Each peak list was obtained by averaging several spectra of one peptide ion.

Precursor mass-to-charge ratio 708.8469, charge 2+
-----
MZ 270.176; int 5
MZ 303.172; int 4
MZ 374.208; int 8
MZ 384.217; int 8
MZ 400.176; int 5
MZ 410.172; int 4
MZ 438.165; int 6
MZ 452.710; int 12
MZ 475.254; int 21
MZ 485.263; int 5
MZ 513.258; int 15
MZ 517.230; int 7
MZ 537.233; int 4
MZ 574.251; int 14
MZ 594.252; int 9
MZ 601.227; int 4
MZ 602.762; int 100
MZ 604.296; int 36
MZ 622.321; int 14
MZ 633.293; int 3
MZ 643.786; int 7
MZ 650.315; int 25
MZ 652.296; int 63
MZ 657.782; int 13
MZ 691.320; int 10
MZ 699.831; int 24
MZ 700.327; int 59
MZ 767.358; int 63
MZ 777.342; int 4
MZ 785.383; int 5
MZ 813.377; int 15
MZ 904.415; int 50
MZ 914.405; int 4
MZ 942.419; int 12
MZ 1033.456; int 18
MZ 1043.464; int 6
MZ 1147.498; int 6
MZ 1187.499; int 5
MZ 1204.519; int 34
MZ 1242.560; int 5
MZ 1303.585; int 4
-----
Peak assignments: 602.762 -> y10++, 767.358 -> y6, 652.296 -> y11++, 700.327 -> prec-NH3++, 904.415 -> y7, 604.296 -> y5, 1204.519 -> y10, 650.315 -> b6, 699.831 -> prec-H2O++, 475.254 -> y4, 1033.456 -> y8, 813.377 -> b7, 513.258 -> b5, 622.321 -> a6, 574.251 -> y9++, 452.710 -> y7++, 942.419 -> b8, 594.252 -> y10-NH3++, 374.208 -> y3, 384.217 -> b4, 643.786 -> y11-NH3++, 517.230 -> y8++, 1147.498 -> y9, 1043.464 -> b9, 438.165 -> GNEH internal, 485.263 -> a5, 785.383 -> a7, 1187.499 -> y10-NH3, 400.176 -> VGNE internal, 270.176 -> b3, 1242.560 -> b11, 303.172 -> y2, 1303.585 -> y11, 633.293 -> b6-NH3
Possible peptides:
1) IVGNEHYETAQR | 99%
Modified residues: none; Elemental formula: C60H93N19O21; Calculated mass: 1415.6793 Da; Bond coverage: 11 of 11; Protein: ATP synthase subunit beta, chloroplastic (atpB, P00827); Protein's organism: Zea mays; Stretches of unproven order: none

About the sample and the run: Taxon: Zea mays. MS/MS fragmentation: CID.